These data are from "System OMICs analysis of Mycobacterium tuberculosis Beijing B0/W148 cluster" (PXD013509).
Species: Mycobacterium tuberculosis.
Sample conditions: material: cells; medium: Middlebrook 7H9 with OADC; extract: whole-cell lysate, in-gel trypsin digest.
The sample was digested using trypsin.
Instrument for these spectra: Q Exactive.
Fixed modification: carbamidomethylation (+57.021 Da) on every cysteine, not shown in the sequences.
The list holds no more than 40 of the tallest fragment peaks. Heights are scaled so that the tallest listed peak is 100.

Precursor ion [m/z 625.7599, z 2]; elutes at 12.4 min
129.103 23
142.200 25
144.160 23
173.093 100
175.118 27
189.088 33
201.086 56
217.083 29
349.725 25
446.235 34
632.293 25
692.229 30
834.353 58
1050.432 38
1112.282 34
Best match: AESESDADVGDR
P(correct): 0.90
Alternative assignments: none in contention
Error: -0.5 ppm; Matched intensity: 71%; Bonds covered: 5 of 11; Protein: NAD-specific glutamate dehydrogenase (gdh, O53203); Species: Mycobacterium tuberculosis; Observed mass: 1249.505 Da; Order not fixed by the main ion series: A1-E2, S3-E4, S5-D6, A7-D8, V9-D11
Assigned peaks:
| m/z | ion |
|---|---|
| 175.118 | y1 +R |
| 446.235 | y4 +VGD |
| 632.293 | y6 +AD |
| 834.353 | y8 +SD |
| 1050.432 | y10 +SE |
| 201.086 | b2 +AE |
| 173.093 | a2 |
| 189.088 | int ES-CO |
| 217.083 | int ES |